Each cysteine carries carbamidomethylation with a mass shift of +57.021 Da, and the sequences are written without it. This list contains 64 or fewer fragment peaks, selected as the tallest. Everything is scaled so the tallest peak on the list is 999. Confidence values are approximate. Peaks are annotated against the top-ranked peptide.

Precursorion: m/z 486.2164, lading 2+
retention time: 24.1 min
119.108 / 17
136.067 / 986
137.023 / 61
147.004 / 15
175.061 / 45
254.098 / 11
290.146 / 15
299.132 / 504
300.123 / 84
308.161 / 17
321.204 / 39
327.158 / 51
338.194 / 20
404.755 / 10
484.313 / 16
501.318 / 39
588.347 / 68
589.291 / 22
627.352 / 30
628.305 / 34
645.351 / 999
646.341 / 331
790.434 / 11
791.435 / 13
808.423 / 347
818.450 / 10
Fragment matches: -
Match: YYGSYYR
How sure: possible, 60%
Neutral mass: 970.418 Da

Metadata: Recorded for this sample: run type: standard. Fragmentation: HCD. No biological sample was used; the peptides were synthesised.